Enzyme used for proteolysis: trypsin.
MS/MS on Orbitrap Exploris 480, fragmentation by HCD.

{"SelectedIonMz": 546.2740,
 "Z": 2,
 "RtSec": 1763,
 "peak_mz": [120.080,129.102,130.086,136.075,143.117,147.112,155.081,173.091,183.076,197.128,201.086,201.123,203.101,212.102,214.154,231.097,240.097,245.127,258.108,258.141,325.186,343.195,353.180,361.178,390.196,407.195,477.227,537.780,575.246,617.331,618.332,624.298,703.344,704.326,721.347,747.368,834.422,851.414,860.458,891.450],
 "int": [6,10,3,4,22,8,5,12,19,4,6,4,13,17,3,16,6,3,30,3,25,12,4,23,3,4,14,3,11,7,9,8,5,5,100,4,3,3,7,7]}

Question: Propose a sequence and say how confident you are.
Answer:
- EAGIPFSNEK - 0.99

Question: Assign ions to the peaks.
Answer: [(120.080, "immonium F"), (129.102, "y1-H2O"), (130.086, "y1-NH3"), (147.112, "y1"), (173.091, "a2"), (183.076, "b2-H2O"), (201.086, "b2"), (240.097, "b3-H2O"), (245.127, "internal PF"), (258.108, "b3"), (258.141, "y2-H2O"), (353.180, "b4-H2O"), (361.178, "y6++"), (390.196, "y3"), (477.227, "y4"), (575.246, "internal PFSNE"), (624.298, "y5"), (704.326, "y6-NH3"), (721.347, "y6"), (891.450, "y8")]

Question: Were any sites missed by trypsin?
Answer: There are none.

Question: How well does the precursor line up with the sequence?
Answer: Since the calculated m/z is 546.2720, the error works out to +3.6 ppm.

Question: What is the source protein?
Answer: ERI-6/7 (eri-6/7, B5TRE1), residues 360 to 369 (shared; other genes: 1).